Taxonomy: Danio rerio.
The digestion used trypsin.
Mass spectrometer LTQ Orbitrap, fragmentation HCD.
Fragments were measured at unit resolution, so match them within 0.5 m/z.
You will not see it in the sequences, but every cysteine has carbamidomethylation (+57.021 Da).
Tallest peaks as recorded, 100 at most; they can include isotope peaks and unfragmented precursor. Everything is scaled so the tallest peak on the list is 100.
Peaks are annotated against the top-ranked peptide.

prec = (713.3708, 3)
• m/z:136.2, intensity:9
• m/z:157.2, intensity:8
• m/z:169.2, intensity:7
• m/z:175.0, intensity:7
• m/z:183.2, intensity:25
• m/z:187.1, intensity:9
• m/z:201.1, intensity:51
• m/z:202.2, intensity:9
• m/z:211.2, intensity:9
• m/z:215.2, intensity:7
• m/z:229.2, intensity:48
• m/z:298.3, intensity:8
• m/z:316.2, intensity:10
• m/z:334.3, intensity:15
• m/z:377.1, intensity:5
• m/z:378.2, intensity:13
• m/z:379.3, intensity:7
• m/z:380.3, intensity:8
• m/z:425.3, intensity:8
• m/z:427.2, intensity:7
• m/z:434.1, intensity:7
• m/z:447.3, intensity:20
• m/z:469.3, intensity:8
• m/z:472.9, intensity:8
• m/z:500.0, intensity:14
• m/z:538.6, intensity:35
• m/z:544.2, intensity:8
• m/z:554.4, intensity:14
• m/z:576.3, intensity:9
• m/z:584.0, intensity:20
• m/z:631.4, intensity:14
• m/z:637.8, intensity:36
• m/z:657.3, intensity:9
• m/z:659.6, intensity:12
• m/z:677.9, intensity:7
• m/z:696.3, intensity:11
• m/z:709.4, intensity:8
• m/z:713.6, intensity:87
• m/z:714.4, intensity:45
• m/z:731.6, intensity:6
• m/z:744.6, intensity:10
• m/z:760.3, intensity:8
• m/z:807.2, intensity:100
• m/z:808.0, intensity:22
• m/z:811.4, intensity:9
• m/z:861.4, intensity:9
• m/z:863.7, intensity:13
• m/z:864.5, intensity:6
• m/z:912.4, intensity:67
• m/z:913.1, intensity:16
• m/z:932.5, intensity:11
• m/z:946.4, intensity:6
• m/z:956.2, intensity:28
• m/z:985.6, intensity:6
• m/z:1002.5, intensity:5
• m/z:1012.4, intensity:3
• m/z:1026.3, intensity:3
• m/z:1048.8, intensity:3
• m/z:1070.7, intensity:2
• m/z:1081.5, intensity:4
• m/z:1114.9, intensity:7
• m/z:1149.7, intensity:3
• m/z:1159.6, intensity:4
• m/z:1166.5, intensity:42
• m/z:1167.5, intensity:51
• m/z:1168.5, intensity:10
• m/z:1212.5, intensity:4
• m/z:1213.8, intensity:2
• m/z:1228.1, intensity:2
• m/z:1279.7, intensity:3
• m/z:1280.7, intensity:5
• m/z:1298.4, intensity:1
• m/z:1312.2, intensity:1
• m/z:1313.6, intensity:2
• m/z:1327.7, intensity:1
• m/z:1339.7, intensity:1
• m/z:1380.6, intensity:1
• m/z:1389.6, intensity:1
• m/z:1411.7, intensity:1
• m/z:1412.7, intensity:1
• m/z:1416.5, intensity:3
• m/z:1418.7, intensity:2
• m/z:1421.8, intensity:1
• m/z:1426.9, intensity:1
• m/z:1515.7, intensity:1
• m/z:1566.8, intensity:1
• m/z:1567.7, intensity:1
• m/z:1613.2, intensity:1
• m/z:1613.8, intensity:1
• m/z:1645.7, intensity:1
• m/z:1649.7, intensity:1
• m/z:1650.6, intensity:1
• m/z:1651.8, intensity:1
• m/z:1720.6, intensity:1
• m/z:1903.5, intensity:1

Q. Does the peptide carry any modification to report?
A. No, none to report.

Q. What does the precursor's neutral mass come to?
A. First m/z − 1.00728, then × 3: 2137.091 Da.

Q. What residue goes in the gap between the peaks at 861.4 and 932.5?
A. The spacing comes out at 71.1. That corresponds to alanine (A), residue mass 71.0.

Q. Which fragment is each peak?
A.
175.0	y1
760.3	y6
861.4	y7
932.5	y8
1166.5	y10
584.0	y10^2
1279.7	y11
472.9	y12^3
1515.7	y13
807.2	y14^2
538.6	y14^3
863.7	y15^2
576.3	y15^3
912.4	y16^2
637.8	y17^3
1012.4	y18^2
229.2	b2
316.2	b3
157.2	y1-18
500.0	y13-18^3
211.2	b2-18
298.3	b3-18
201.1	a2
631.4	y11-18^2 or y17-18^3

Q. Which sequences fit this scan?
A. DLSPLPVHIPHATDDQVQR, confident, 99%